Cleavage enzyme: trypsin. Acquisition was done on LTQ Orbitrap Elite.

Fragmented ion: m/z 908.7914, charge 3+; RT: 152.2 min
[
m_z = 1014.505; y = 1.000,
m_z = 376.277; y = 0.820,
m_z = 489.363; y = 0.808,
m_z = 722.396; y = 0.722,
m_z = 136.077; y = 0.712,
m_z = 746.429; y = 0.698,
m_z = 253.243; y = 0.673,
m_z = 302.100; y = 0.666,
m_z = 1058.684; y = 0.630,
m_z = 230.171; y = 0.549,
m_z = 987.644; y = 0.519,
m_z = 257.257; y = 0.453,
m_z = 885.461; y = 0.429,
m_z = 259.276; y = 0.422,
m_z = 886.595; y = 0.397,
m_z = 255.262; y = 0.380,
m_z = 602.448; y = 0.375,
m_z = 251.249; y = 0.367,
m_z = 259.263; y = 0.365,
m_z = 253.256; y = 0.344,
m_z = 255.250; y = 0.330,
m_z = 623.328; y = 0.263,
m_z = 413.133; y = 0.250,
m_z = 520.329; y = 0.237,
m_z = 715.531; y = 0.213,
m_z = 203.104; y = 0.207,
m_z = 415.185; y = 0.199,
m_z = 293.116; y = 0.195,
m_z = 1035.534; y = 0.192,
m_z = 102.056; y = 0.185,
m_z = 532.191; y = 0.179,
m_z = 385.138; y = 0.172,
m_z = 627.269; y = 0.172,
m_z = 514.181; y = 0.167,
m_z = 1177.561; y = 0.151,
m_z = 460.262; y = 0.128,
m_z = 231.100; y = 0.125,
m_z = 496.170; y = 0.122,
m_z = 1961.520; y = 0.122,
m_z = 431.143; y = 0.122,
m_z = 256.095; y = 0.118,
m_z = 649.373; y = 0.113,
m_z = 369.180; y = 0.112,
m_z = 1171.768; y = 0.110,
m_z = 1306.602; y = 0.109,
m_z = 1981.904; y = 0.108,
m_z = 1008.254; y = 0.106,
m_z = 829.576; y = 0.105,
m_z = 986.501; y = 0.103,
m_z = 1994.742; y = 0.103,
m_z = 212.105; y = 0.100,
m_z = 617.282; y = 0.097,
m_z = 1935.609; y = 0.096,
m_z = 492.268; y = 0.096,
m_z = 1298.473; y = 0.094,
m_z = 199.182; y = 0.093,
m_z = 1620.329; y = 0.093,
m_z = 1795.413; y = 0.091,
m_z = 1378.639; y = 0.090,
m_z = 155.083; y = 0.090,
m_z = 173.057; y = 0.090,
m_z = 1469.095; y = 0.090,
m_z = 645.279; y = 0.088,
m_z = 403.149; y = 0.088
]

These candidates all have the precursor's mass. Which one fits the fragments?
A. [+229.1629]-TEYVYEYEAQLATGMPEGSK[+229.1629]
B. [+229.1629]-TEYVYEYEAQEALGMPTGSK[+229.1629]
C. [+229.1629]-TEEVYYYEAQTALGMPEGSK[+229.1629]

[+229.1629]-TEYVYEYEAQLATGMPEGSK[+229.1629], listed as A.

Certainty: 99%
Marked peaks: 102.056 imm. E | 136.077 imm. Y | 230.171 intact tag | 376.277 y1 | 460.262 b2 | 520.329 y3 | 623.328 b3 | 649.373 y4 | 722.396 b4 | 746.429 y5 | 885.461 b5 | 986.501 a6 | 1014.505 b6 | 1035.534 y8 | 1177.561 b7 | 1306.602 b8